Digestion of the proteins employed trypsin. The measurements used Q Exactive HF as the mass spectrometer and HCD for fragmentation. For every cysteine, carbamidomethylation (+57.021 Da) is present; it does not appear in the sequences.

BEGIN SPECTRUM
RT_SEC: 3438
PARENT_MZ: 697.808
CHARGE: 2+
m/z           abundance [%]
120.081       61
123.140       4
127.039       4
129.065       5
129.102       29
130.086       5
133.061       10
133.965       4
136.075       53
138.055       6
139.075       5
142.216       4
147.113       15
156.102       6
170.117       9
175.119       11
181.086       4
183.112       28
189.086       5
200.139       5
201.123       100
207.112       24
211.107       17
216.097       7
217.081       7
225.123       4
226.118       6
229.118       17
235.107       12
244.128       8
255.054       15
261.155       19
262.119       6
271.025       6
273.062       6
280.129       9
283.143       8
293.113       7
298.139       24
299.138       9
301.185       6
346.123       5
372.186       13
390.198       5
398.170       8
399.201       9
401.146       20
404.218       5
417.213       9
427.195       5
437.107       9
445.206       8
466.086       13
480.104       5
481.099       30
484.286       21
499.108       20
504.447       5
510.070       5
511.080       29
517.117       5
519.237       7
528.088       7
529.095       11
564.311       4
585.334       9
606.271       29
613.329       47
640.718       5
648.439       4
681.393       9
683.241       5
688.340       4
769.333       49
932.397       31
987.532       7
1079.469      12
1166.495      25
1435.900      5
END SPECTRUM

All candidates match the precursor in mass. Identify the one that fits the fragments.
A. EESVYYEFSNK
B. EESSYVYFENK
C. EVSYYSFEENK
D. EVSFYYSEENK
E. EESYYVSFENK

Answer: D
Count of matched b and y ions: 3 for A, 4 for B, 7 for C, 10 for D and 4 for E.

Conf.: secure, 99%
What each peak is: imm F at 120.081, y1-H2O at 129.102, y1-NH3 at 130.086, imm Y at 136.075, y1 at 147.113, internal-SE-CO at 189.086, a2 at 201.123, internal-SF-CO at 207.112, b2-H2O at 211.107, internal-SE at 217.081, b2 at 229.118, internal-SF at 235.107, y2-NH3 at 244.128, y2 at 261.155, b3-H2O at 298.139, internal-SEE at 346.123, y3-H2O at 372.186, y3 at 390.198, internal-SFY at 398.170, b4-H2O at 445.206, y4 at 519.237, y5 at 606.271, y6 at 769.333, y7 at 932.397, y8 at 1079.469, y9 at 1166.495